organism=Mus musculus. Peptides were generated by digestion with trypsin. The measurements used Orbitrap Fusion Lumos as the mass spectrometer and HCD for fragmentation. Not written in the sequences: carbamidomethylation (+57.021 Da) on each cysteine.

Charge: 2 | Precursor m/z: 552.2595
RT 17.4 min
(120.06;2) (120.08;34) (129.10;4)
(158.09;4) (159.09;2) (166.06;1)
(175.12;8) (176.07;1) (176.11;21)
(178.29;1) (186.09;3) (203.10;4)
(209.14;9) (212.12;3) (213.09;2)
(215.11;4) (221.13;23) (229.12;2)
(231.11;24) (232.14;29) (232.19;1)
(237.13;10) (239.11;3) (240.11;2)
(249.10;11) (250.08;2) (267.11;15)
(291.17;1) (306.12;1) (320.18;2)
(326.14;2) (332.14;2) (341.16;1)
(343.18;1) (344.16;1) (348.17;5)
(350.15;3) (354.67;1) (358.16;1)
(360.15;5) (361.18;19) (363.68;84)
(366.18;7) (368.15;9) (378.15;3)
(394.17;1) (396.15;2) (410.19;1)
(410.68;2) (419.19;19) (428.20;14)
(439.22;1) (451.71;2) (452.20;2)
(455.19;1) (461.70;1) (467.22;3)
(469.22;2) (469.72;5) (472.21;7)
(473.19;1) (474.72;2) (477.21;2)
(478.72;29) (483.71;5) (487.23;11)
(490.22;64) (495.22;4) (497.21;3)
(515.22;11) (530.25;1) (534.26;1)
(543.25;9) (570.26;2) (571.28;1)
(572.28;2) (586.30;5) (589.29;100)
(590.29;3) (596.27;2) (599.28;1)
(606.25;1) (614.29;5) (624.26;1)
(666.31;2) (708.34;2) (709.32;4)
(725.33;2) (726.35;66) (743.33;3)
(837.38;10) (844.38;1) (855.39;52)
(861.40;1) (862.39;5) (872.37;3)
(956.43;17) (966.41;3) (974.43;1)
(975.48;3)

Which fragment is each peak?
{"175.12": "y1", "232.14": "y2", "361.18": "y3", "490.22": "y4", "589.29": "y5", "726.35": "y6", "363.68": "y6^2", "855.39": "y7", "428.20": "y7^2", "956.43": "y8", "478.72": "y8^2", "515.22": "b4", "614.29": "b5", "743.33": "b6", "872.37": "b7", "158.09": "y1-17", "215.11": "y2-17", "344.16": "y3-17", "472.21": "y4-18", "571.28": "y5-18", "708.34": "y6-18", "709.32": "y6-17", "354.67": "y6-18^2", "837.38": "y7-18", "419.19": "y7-18^2", "469.72": "y8-18^2", "231.11": "b2-18", "360.15": "b3-18", "497.21": "b4-18", "221.13": "a2", "487.23": "a4", "586.30": "a5", "844.38": "a7", "543.25": "p-18^2", "209.14": "int. HV-28", "229.12": "int. VE", "237.13": "int. HV", "239.11": "int. EH-28", "267.11": "int. EH", "348.17": "int. EHV-18", "358.16": "int. VEE", "366.18": "int. EHV", "368.15": "int. TEH", "467.22": "int. TEHV", "495.22": "int. EHVE", "120.08": "imm F"}

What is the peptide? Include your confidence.
FTEHVEEGR
Assignment confidence: 0.99

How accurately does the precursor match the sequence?
With a calculated m/z of 552.2594, the error comes to +0.1 ppm.